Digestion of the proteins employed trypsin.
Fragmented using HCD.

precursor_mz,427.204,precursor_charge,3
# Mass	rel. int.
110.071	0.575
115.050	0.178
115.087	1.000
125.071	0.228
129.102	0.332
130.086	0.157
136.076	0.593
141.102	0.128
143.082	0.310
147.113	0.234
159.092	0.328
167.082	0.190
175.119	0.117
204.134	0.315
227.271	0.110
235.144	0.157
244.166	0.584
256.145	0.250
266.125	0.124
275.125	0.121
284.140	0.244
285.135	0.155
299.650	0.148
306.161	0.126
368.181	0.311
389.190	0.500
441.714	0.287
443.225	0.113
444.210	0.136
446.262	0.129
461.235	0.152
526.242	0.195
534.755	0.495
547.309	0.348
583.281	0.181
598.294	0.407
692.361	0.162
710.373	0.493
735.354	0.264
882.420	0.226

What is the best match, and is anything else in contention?
(+43.01)-APWFHHQEGK
How sure: 90%

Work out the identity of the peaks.
147.11 = y1, 204.13 = y2, 461.24 = y4, 598.29 = y5, 299.65 = y5 2+, 735.35 = y6, 368.18 = y6 2+, 882.42 = y7, 441.71 = y7 2+, 534.76 = y8 2+, 583.28 = y9 2+, 389.19 = y9 3+, 115.05 = b1, 129.10 = y1-H2O, 130.09 = y1-NH3, 443.23 = y4-H2O, 444.21 = y4-NH3, 526.24 = y8-NH3 2+, 256.15 = int(PW-CO), 266.13 = int(HQ), 275.13 = int(HH), 284.14 = int(PW), 285.14 = int(FH), 110.07 = H immonium, 159.09 = W immonium